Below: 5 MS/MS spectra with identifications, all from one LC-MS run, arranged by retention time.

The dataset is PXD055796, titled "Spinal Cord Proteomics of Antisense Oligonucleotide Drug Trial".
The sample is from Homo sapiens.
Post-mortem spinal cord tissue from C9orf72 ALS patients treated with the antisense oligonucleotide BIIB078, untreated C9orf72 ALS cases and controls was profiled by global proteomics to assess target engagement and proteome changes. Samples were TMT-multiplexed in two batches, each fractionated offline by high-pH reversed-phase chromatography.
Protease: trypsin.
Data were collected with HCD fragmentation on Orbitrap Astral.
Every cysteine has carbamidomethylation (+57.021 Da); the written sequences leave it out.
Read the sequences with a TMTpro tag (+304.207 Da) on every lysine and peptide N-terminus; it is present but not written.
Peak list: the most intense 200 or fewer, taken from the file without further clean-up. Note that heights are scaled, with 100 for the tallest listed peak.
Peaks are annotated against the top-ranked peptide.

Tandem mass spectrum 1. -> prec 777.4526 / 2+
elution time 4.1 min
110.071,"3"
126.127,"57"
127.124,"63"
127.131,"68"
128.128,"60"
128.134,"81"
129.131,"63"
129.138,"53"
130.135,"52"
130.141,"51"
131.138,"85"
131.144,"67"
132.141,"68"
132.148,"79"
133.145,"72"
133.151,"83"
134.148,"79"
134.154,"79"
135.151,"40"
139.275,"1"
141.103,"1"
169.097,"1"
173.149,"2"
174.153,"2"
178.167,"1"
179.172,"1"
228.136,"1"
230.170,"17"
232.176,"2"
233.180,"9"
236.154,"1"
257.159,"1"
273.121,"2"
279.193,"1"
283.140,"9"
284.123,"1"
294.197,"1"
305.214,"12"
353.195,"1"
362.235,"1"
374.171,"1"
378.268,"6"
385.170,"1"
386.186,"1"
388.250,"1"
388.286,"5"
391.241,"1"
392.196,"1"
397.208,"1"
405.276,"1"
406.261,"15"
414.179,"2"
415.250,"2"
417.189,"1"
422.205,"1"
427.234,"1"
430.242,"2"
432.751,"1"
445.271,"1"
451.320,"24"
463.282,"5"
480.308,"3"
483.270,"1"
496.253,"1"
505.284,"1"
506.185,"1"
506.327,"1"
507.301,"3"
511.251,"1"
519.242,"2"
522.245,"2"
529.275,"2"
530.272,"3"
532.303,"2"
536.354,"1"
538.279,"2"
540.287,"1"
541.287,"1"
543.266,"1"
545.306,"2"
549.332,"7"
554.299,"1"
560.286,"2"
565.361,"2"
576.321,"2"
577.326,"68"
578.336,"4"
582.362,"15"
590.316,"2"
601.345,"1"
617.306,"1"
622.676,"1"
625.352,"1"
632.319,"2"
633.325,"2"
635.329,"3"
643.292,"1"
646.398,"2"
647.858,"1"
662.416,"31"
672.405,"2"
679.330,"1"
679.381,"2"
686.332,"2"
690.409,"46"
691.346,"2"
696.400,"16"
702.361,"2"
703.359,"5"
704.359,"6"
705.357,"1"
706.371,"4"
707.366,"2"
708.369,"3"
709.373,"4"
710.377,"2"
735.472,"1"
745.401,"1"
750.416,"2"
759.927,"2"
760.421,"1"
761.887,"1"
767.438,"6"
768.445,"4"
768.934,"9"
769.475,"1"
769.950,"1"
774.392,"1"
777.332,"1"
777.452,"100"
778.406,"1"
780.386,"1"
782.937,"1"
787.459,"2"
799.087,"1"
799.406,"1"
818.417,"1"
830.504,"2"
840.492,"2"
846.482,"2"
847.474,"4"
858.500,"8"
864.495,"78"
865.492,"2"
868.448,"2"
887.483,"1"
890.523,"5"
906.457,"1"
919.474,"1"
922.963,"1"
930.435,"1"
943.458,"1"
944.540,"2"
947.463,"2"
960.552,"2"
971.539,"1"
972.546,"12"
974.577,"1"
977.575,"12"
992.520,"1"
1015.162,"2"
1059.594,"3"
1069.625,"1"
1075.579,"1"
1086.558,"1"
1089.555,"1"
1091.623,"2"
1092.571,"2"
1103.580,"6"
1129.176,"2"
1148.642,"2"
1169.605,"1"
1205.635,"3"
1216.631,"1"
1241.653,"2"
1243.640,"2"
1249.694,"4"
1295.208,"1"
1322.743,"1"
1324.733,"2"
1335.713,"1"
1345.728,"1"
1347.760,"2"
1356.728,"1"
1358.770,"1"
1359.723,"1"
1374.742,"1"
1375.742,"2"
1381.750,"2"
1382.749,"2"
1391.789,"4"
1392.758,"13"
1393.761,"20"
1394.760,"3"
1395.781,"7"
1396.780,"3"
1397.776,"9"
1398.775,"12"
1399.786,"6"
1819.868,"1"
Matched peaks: [(451.32, "y1"), (582.36, "y2"), (696.40, "y3"), (767.44, "y4"), (864.50, "y5"), (432.75, "y5++"), (977.58, "y6"), (1091.62, "y7"), (1148.64, "y8"), (406.26, "b1"), (463.28, "b2"), (577.33, "b3"), (690.41, "b4"), (787.46, "b5"), (858.50, "b6"), (972.55, "b7"), (1103.58, "b8"), (679.38, "y3-NH3"), (750.42, "y4-NH3"), (847.47, "y5-NH3"), (960.55, "y6-NH3"), (445.27, "b2-H2O"), (672.41, "b4-H2O"), (840.49, "b6-H2O"), (1086.56, "b8-NH3"), (378.27, "a1"), (549.33, "a3"), (662.42, "a4"), (830.50, "a6"), (768.93, "precursor-NH3++"), (777.45, "precursor++"), (141.10, "internal-PA-CO"), (169.10, "internal-PA"), (228.14, "internal-NL"), (283.14, "internal-PAN"), (414.18, "internal-PANM"), (305.21, "intact tag"), (126.13, "reporter"), (127.12, "reporter"), (127.13, "reporter"), (128.13, "reporter"), (128.13, "reporter"), (129.13, "reporter"), (129.14, "reporter"), (130.14, "reporter"), (130.14, "reporter"), (131.14, "reporter"), (131.14, "reporter"), (132.14, "reporter"), (132.15, "reporter"), (133.15, "reporter"), (133.15, "reporter"), (134.15, "reporter"), (134.15, "reporter"), (135.15, "reporter"), (768.45, "y4 isotope"), (865.49, "y5 isotope")]
Peptide call: TGNLPANMK
ID confidence: very strong
PTMs: only the fixed ones
Explained intensity: 84%
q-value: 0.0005
Residues the ladder does not order: none

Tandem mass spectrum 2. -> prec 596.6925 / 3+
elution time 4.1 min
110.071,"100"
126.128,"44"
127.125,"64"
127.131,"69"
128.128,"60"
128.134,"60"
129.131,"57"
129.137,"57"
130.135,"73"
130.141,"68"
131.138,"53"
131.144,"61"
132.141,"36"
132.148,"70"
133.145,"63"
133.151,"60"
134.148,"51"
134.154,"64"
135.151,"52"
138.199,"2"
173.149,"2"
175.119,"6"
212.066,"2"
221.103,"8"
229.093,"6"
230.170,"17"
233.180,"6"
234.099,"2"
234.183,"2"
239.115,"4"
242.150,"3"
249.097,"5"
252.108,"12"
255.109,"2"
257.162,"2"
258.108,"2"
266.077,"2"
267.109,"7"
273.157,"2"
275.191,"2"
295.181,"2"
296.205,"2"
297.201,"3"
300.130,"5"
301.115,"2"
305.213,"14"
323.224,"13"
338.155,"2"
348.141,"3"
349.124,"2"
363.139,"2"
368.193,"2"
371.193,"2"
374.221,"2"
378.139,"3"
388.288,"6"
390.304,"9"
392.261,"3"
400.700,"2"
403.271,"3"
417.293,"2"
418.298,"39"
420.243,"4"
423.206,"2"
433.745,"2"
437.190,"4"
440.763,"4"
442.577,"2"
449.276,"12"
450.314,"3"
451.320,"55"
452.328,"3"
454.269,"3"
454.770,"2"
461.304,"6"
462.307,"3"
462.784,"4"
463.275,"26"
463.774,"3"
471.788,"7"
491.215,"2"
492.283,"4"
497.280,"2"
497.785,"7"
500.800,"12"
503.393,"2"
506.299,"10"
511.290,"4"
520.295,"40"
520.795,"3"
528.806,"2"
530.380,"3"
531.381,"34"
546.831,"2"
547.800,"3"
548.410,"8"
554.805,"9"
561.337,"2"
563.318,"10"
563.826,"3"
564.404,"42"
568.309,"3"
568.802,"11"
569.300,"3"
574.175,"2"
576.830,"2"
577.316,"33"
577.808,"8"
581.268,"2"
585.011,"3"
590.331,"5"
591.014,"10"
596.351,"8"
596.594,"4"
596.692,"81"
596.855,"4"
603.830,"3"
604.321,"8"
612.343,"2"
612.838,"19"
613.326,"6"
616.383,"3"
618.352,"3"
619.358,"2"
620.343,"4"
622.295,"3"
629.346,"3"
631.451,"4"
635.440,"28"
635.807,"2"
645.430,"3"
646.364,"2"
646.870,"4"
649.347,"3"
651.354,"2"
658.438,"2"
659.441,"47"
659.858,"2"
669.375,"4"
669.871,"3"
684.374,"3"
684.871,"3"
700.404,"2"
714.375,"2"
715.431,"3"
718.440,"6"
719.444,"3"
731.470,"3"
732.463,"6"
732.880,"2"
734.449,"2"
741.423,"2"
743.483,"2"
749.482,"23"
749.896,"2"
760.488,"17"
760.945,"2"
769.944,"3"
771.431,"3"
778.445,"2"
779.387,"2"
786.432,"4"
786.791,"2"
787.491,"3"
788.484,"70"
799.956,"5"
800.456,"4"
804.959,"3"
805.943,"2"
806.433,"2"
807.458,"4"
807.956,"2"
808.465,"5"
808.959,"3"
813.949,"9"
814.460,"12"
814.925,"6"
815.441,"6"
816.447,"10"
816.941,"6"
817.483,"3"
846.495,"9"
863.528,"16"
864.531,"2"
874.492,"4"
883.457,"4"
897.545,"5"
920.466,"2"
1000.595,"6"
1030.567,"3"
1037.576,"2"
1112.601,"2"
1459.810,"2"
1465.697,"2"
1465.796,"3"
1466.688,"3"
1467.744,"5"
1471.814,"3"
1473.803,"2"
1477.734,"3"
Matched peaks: [(451.32, "y1"), (564.40, "y2"), (635.44, "y3"), (749.48, "y4"), (863.53, "y5"), (1000.60, "y6"), (500.80, "y6++"), (629.35, "y8++"), (418.30, "b1"), (531.38, "b2"), (659.44, "b3"), (788.48, "b4"), (463.28, "b5++"), (520.30, "b6++"), (577.32, "b7++"), (612.84, "b8++"), (669.38, "b9++"), (731.47, "y4-H2O"), (732.46, "y4-NH3"), (846.50, "y5-NH3"), (492.28, "y6-NH3++"), (1112.60, "y7-NH3"), (620.34, "y8-H2O++"), (454.27, "b5-H2O++"), (511.29, "b6-H2O++"), (568.31, "b7-H2O++"), (568.80, "b7-NH3++"), (603.83, "b8-H2O++"), (604.32, "b8-NH3++"), (390.30, "a1"), (503.39, "a2"), (631.45, "a3"), (760.49, "a4"), (591.01, "precursor-NH3+++"), (596.69, "precursor+++"), (229.09, "internal-NN"), (239.12, "internal-EH-CO"), (242.15, "internal-LQ"), (249.10, "internal-EH-H2O"), (252.11, "internal-HN"), (258.11, "internal-QE"), (267.11, "internal-EH"), (300.13, "internal-NNA"), (371.19, "internal-LQE"), (437.19, "internal-HNNA"), (110.07, "immonium H"), (305.21, "intact tag"), (126.13, "reporter"), (127.13, "reporter"), (127.13, "reporter"), (128.13, "reporter"), (128.13, "reporter"), (129.13, "reporter"), (129.14, "reporter"), (130.14, "reporter"), (130.14, "reporter"), (131.14, "reporter"), (131.14, "reporter"), (132.14, "reporter"), (132.15, "reporter"), (133.15, "reporter"), (133.15, "reporter"), (134.15, "reporter"), (134.15, "reporter"), (135.15, "reporter"), (452.33, "y1 isotope"), (454.77, "b5-H2O++ isotope"), (463.77, "b5++ isotope"), (520.80, "b6++ isotope"), (569.30, "b7-NH3++ isotope"), (669.87, "b9++ isotope"), (864.53, "y5 isotope")]
Peptide call: LLQEHNNALK
ID confidence: very strong
PTMs: only the fixed ones
Explained intensity: 80%
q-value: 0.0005
Residues the ladder does not order: none

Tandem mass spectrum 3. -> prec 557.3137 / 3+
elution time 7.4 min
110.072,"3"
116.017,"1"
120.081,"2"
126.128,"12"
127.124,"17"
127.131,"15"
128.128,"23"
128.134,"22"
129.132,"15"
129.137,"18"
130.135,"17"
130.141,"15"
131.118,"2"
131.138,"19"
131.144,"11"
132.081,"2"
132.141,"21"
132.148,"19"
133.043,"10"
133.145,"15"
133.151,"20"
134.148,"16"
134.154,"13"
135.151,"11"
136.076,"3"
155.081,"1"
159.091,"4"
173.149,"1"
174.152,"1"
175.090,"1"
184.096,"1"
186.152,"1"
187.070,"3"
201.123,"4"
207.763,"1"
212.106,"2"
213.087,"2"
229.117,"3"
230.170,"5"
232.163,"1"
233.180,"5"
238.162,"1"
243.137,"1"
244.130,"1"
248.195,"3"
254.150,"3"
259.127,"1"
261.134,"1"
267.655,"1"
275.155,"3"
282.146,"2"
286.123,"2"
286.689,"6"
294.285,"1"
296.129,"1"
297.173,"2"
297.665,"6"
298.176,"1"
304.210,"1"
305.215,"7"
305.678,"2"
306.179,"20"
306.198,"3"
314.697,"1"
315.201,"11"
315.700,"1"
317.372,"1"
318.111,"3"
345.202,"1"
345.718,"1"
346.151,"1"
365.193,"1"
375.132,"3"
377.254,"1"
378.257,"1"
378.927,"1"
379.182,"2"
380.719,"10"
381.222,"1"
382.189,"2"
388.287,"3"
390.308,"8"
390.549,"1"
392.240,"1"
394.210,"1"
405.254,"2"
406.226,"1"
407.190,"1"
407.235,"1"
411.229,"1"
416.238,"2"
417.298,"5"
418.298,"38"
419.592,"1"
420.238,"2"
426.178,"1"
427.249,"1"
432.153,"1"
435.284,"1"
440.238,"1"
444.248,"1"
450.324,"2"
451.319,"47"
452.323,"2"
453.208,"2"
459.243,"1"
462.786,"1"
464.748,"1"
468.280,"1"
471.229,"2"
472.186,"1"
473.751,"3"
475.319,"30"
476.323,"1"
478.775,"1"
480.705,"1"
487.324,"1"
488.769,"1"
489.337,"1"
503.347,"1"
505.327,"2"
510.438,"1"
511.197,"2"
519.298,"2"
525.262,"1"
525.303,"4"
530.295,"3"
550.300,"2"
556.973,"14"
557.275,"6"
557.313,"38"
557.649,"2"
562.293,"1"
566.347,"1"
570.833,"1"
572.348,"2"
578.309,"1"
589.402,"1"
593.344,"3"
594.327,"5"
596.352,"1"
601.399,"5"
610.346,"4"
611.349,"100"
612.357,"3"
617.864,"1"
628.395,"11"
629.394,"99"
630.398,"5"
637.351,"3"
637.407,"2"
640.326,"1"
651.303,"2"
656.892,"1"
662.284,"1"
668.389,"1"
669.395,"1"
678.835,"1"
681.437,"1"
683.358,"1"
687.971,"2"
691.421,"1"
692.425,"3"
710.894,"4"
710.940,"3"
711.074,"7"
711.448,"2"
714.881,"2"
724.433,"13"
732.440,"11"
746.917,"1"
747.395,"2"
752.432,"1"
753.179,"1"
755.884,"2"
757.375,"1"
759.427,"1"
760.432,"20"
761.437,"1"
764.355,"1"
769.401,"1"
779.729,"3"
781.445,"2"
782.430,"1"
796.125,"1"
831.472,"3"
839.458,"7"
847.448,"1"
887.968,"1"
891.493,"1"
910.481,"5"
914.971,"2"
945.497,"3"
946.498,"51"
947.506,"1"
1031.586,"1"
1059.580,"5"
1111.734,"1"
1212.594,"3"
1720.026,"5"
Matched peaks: [(451.32, "y1"), (611.35, "y2"), (306.18, "y2++"), (724.43, "y3"), (839.46, "y4"), (420.24, "y4++"), (418.30, "b1"), (475.32, "b2"), (629.39, "b4"), (760.43, "b5"), (831.47, "b6"), (946.50, "b7"), (1059.58, "b8"), (594.33, "y2-NH3"), (297.67, "y2-NH3++"), (411.23, "y4-H2O++"), (601.40, "a4"), (732.44, "a5"), (1031.59, "a8"), (557.31, "precursor+++"), (155.08, "internal-GP"), (187.07, "internal-AD"), (201.12, "internal-DI-CO"), (229.12, "internal-DI"), (286.12, "internal-PGM"), (318.11, "internal-MAD"), (375.13, "internal-GMAD"), (472.19, "internal-PGMAD"), (133.04, "immonium C(cam)"), (305.22, "intact tag"), (126.13, "reporter"), (127.12, "reporter"), (127.13, "reporter"), (128.13, "reporter"), (128.13, "reporter"), (129.13, "reporter"), (129.14, "reporter"), (130.14, "reporter"), (130.14, "reporter"), (131.14, "reporter"), (131.14, "reporter"), (132.14, "reporter"), (132.15, "reporter"), (133.15, "reporter"), (133.15, "reporter"), (134.15, "reporter"), (134.15, "reporter"), (135.15, "reporter"), (452.32, "y1 isotope"), (476.32, "b2 isotope"), (557.65, "precursor+++ isotope"), (612.36, "y2 isotope"), (630.40, "b4 isotope"), (761.44, "b5 isotope"), (947.51, "b7 isotope")]
Peptide call: LGPGMADICK
ID confidence: very strong
PTMs: only the fixed ones
Explained intensity: 74%
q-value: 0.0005
Residues the ladder does not order: P3-G4

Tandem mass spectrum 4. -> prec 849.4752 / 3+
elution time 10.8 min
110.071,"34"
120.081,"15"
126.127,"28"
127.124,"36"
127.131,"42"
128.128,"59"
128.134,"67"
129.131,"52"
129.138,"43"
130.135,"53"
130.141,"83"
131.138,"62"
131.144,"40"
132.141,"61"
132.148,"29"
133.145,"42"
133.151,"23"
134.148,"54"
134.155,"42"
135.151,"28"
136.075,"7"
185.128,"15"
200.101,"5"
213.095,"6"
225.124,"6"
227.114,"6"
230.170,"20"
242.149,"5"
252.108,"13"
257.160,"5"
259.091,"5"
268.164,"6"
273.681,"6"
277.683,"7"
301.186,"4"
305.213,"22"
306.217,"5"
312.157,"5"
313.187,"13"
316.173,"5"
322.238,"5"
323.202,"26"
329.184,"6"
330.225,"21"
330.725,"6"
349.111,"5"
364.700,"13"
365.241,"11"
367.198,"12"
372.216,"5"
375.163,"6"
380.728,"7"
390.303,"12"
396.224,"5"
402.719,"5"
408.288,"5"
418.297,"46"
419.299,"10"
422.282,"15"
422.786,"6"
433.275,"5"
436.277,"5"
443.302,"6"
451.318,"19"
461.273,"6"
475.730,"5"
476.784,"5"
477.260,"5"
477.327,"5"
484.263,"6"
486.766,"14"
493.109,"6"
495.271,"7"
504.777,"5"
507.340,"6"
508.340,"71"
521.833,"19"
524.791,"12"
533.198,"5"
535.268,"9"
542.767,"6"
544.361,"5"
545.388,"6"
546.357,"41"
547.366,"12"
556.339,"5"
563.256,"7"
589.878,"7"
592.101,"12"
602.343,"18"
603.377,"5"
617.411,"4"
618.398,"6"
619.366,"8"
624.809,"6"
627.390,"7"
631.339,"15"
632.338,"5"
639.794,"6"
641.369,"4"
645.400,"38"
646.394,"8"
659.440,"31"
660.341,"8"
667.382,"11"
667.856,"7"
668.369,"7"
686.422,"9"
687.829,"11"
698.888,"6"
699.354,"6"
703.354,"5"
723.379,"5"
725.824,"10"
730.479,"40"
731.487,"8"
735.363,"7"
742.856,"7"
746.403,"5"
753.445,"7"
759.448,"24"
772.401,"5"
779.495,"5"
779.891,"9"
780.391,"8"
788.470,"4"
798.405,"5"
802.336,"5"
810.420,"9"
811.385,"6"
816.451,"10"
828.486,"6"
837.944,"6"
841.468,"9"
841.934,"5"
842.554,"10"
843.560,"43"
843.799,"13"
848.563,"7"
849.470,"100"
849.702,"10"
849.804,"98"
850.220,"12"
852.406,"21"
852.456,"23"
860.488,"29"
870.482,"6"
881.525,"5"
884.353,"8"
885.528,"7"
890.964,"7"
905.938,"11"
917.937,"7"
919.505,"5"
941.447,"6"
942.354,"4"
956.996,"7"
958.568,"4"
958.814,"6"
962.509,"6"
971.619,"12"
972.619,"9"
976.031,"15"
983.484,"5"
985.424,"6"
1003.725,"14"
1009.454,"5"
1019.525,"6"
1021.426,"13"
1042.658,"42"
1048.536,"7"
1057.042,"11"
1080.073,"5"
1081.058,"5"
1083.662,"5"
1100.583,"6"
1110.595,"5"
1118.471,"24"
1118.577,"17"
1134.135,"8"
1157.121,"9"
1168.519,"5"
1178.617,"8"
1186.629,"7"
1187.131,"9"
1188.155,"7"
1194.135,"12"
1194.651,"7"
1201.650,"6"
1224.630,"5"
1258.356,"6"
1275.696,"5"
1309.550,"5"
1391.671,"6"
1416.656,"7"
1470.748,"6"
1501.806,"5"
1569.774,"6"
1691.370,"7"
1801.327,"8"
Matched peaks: [(451.32, "y1"), (508.34, "y2"), (645.40, "y3"), (323.20, "y3++"), (759.45, "y4"), (860.49, "y5"), (495.27, "y6++"), (1118.58, "y7"), (1391.67, "y10"), (418.30, "b1"), (546.36, "b2"), (659.44, "b3"), (730.48, "b4"), (843.56, "b5"), (971.62, "b6"), (1042.66, "b7"), (627.39, "y3-H2O"), (687.83, "y10-NH3++"), (779.89, "y12-NH3++"), (390.30, "a1"), (843.80, "precursor-NH3+++"), (849.47, "precursor+++"), (185.13, "internal-LA"), (200.10, "internal-QA"), (242.15, "internal-QL"), (252.11, "internal-NH"), (259.09, "internal-EE"), (313.19, "internal-QLA"), (110.07, "immonium H"), (305.21, "intact tag"), (126.13, "reporter"), (127.12, "reporter"), (127.13, "reporter"), (128.13, "reporter"), (128.13, "reporter"), (129.13, "reporter"), (129.14, "reporter"), (130.14, "reporter"), (130.14, "reporter"), (131.14, "reporter"), (131.14, "reporter"), (132.14, "reporter"), (132.15, "reporter"), (133.15, "reporter"), (133.15, "reporter"), (134.15, "reporter"), (134.16, "reporter"), (135.15, "reporter"), (306.22, "intact tag isotope"), (419.30, "b1 isotope"), (731.49, "b4 isotope"), (780.39, "y12-NH3++ isotope"), (849.80, "precursor+++ isotope"), (972.62, "b6 isotope")]
Peptide call: LQLALQALGSEEETNHGK
ID confidence: very strong
PTMs: only the fixed ones
Explained intensity: 61%
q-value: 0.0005
Residues the ladder does not order: G9-E11

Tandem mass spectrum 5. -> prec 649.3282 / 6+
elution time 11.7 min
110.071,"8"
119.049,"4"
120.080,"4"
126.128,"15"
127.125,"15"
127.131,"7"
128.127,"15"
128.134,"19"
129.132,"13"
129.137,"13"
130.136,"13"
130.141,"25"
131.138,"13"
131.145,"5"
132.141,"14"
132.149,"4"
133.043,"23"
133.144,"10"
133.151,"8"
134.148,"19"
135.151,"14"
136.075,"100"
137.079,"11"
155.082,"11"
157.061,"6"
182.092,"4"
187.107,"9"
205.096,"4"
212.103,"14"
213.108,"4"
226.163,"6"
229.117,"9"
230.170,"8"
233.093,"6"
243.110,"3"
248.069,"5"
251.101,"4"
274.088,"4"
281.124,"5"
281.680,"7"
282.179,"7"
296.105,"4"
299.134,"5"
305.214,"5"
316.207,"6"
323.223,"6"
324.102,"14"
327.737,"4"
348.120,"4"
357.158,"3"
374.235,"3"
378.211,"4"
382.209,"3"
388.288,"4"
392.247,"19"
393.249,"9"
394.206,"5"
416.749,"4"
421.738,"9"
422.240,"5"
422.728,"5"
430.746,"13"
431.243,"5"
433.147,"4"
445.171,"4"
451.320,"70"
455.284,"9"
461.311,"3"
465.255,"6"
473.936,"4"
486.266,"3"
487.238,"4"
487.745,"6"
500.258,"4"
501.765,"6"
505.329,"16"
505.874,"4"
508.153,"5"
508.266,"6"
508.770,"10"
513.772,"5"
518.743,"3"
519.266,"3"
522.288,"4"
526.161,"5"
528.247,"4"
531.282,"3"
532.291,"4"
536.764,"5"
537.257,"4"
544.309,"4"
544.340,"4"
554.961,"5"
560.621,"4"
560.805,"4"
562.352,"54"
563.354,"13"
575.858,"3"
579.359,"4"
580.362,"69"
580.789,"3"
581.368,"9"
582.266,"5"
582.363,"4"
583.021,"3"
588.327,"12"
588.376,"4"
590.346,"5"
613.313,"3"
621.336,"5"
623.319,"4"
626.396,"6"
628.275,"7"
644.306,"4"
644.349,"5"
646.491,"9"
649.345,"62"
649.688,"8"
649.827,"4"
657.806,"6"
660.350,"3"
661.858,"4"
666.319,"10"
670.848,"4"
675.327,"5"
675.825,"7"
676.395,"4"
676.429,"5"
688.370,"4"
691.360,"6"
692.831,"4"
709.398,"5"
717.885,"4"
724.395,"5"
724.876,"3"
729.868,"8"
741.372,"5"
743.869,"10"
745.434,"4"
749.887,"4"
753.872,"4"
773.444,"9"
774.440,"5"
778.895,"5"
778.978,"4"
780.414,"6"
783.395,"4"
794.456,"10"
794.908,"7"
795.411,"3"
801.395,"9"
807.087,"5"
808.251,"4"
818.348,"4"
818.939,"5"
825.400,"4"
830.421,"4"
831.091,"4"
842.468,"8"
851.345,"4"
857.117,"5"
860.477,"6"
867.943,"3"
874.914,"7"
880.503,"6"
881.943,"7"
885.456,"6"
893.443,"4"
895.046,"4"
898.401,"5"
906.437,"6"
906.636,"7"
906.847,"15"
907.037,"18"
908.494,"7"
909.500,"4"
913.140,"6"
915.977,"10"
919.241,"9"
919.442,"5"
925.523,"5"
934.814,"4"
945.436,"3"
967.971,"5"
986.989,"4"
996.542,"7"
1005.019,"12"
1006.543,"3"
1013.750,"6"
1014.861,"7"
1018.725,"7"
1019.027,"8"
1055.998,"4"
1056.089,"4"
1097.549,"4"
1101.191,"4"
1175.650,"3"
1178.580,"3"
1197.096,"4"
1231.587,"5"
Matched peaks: [(451.32, "y1"), (226.16, "y1++"), (580.36, "y2"), (794.46, "y4"), (392.25, "b1"), (505.33, "b2"), (562.35, "b3"), (773.44, "b5"), (860.48, "b6"), (1178.58, "b9"), (281.68, "y2-H2O++"), (513.77, "y6-H2O++"), (675.33, "y8-H2O++"), (544.34, "b3-H2O"), (842.47, "b6-H2O"), (1197.10, "b21-H2O++"), (646.49, "precursor-NH3^6"), (155.08, "internal-GP"), (212.10, "internal-PN"), (229.12, "internal-VE"), (233.09, "internal-YS-H2O"), (243.11, "internal-ANG"), (248.07, "internal-SC"), (251.10, "internal-YS"), (281.12, "internal-PNS-H2O"), (296.11, "internal-YC-CO"), (299.13, "internal-PNS"), (324.10, "internal-YC"), (382.21, "internal-LGPN"), (433.15, "internal-CSAN"), (526.16, "internal-CYSD"), (544.31, "internal-PGLYL"), (110.07, "immonium H"), (133.04, "immonium C(cam)"), (136.08, "immonium Y"), (305.21, "intact tag"), (126.13, "reporter"), (127.13, "reporter"), (127.13, "reporter"), (128.13, "reporter"), (128.13, "reporter"), (129.13, "reporter"), (129.14, "reporter"), (130.14, "reporter"), (130.14, "reporter"), (131.14, "reporter"), (131.15, "reporter"), (132.14, "reporter"), (132.15, "reporter"), (133.14, "reporter"), (133.15, "reporter"), (134.15, "reporter"), (135.15, "reporter"), (137.08, "immonium Y isotope"), (213.11, "internal-PN isotope"), (393.25, "b1 isotope"), (563.35, "b3 isotope"), (581.37, "y2 isotope"), (675.83, "y8-H2O++ isotope"), (774.44, "b5 isotope")]
Peptide call: SLGPNSCSANGPGLYLIHGPNLYCYSDVEK
ID confidence: strong
PTMs: only the fixed ones
Explained intensity: 50%
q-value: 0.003
Residues the ladder does not order: P4-N5, C7-A9, N10-S26, D27-V28